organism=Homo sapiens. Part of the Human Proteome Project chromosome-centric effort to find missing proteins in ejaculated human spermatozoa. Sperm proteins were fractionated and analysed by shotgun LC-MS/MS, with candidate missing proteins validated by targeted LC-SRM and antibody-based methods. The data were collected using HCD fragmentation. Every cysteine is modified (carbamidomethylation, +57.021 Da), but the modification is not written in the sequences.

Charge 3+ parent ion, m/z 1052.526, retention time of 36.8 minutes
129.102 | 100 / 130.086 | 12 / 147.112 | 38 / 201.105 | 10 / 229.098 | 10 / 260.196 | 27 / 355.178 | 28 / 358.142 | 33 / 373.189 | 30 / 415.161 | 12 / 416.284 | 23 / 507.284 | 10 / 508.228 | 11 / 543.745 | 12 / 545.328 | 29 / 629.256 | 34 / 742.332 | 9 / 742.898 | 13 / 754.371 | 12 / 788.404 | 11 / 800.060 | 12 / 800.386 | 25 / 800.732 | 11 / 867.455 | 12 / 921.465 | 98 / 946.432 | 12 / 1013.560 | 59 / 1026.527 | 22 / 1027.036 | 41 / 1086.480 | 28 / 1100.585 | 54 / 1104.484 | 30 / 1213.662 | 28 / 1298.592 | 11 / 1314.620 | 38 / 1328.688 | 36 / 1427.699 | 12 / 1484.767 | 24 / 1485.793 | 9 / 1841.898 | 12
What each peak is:
* 147.11 = y1+
* 260.20 = y2+
* 416.28 = y4+
* 545.33 = y5+
* 788.40 = y7+
* 1013.56 = y9+
* 507.28 = y9++
* 1100.59 = y10+
* 1213.66 = y11+
* 1328.69 = y12+
* 1484.77 = y14+
* 742.90 = y14++
* 1841.90 = y17+
* 921.47 = y17++
* 1026.53 = y19++
* 1427.70 = y28++
* 373.19 = b3+
* 946.43 = b9+
* 1104.48 = b11+
* 1314.62 = b13+
* 129.10 = y1-H2O+
* 130.09 = y1-NH3+
* 355.18 = b3-H2O+
* 508.23 = b10-H2O++
* 1086.48 = b11-H2O+
* 543.75 = b11-H2O++
* 201.11 = int. PM-CO
* 229.10 = int. PM
* 358.14 = int. PME
* 415.16 = int. PMEG
* 629.26 = int. PMEGVD
* 1027.04 = y19++ 13C
Likeliest peptide: [Acetyl]-MKATESGAQSAPLPMEGVDISPKQDEGVLK - 99%
PTMs: acetylation on the N-terminus; Formula: C134H223N35O48S2; Calculated monoisotopic mass: 3154.5526 Da; Explained intensity: 90%; Bonds covered: 15 of 29; Protein: Peptidyl-prolyl cis-trans isomerase FKBP4 (FKBP4, Q02790); Position in protein: 6-35; Protein's organism: Homo sapiens; Neutral mass: 3154.556 Da